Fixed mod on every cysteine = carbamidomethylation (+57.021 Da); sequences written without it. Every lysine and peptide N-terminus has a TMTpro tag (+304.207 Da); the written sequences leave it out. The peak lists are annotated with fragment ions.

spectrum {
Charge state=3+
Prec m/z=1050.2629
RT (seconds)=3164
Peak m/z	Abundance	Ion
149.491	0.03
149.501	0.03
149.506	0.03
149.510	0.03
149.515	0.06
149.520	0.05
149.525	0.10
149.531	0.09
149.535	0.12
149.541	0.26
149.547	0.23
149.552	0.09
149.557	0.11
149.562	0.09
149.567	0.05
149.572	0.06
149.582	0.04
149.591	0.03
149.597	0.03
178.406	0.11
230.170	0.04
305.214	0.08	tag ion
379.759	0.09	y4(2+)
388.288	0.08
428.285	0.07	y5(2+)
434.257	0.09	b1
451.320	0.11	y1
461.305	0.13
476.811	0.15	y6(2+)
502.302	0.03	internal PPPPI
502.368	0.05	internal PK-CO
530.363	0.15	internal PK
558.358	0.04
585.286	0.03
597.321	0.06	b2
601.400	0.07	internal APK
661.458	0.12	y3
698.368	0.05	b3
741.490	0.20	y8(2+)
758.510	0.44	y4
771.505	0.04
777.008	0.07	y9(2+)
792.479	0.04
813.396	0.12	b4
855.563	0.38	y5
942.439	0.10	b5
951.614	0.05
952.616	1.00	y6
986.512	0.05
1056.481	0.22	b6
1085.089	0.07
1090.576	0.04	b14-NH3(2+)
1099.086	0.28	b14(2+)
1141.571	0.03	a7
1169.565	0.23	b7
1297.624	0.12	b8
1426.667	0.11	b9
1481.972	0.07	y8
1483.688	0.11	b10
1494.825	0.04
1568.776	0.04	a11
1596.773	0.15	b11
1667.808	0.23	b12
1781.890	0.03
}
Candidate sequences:
1. EYTDENIQEGLAPKPPPPIK (prob. 99%)
PTMs: only the fixed ones
Molecular formula: C125[13C]21H233N27[15N]6O42
Calculated monoisotopic mass: 3147.7638 Da
Intensity explained: 69%
Backbone bonds with an ion: 17 of 19
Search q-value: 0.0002
Source protein: Mediator of RNA polymerase II transcription subunit 7 (MED7, O43513)
Protein positions: 20-39

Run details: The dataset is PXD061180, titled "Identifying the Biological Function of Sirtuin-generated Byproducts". Sample species: Homo sapiens. Recorded for this sample: strain: HCT116; material: cell lysate; extract: soluble fraction after 48-58 °C heat gradient; multiplexed treatments: water control, O-acetyl-ADP-ribose, ADP-ribose, nicotinamide, NAD, AMP (1 mM each). Protease: trypsin. Tandem mass spectra were obtained on Orbitrap Fusion Lumos by means of HCD fragmentation.